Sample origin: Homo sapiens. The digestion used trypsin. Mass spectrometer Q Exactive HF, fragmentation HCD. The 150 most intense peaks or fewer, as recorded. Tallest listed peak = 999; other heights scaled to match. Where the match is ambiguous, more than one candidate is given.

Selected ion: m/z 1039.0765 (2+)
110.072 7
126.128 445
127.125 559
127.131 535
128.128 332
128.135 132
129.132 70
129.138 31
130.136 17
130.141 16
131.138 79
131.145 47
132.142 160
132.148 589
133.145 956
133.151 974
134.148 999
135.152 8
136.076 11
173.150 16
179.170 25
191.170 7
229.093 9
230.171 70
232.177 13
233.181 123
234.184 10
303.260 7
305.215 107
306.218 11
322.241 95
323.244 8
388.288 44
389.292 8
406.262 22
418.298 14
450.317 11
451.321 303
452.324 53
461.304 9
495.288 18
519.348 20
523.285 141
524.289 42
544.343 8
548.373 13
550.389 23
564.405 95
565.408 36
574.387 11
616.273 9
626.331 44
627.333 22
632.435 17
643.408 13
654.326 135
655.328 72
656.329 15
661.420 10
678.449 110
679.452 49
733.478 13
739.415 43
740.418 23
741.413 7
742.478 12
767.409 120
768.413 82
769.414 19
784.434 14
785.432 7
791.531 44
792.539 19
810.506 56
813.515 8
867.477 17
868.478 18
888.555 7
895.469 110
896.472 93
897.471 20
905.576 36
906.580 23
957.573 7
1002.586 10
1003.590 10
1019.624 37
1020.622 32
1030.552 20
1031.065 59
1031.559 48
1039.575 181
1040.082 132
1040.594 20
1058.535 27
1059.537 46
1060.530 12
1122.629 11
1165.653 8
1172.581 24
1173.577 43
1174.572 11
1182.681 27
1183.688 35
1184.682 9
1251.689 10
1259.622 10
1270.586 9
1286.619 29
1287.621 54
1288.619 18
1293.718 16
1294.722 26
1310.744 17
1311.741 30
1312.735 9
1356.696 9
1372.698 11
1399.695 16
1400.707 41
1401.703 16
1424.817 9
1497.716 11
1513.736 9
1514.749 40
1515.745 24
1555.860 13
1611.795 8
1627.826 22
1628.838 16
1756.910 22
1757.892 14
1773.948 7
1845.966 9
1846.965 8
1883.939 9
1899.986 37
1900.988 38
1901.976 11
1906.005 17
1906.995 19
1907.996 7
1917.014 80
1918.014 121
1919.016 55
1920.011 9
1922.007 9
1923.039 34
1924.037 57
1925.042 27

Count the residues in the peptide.
It contains 11 residues.

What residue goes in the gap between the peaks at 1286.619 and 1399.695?
The residue mass of leucine or isoleucine (L/I) is 113.084, which matches the gap of 113.076.

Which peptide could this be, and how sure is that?
(+304.21)-W(+31.99)MIQYNNLNLK(+304.21), probable

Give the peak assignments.
126.13 [reporter ion], 127.13 [reporter ion], 127.13 [reporter ion], 128.13 [reporter ion], 128.14 [reporter ion], 129.13 [reporter ion], 129.14 [reporter ion], 130.14 [reporter ion], 130.14 [reporter ion], 131.14 [reporter ion], 131.15 [reporter ion], 132.14 [reporter ion], 132.15 [reporter ion], 133.15 [reporter ion], 133.15 [reporter ion], 134.15 [reporter ion], 135.15 [reporter ion], 136.08 [Y immonium], 229.09 [internal NN], 305.22 [cleaved tag], 306.22 [cleaved tag 13C], 451.32 [y1], 452.32 [y1 13C], 495.29 [a1], 523.29 [b1], 524.29 [b1 13C], 564.41 [y2], 565.41 [y2 13C], 626.33 [a2], 627.33 [a2 13C], 654.33 [b2], 655.33 [b2 13C], 656.33 [b2 13C2], 661.42 [y3-NH3], 678.45 [y3], 679.45 [y3 13C], 739.42 [a3], 740.42 [a3 13C], 767.41 [b3], 768.41 [b3 13C], 769.41 [b3 13C2], 791.53 [y4], 792.54 [y4 13C], 867.48 [a4], 868.48 [a4 13C], 888.56 [y5-NH3], 895.47 [b4], 896.47 [b4 13C], 897.47 [b4 13C2], 905.58 [y5], 906.58 [y5 13C], 1002.59 [y6-NH3], 1003.59 [y6-NH3 13C], 1019.62 [y6], 1020.62 [y6 13C], 1058.54 [b5], 1165.65 [y7-NH3], 1172.58 [b6], 1182.68 [y7], 1183.69 [y7 13C], 1184.68 [y7 13C2], 1286.62 [b7], 1293.72 [y8-NH3], 1310.74 [y8], 1399.70 [b8], 1513.74 [b9]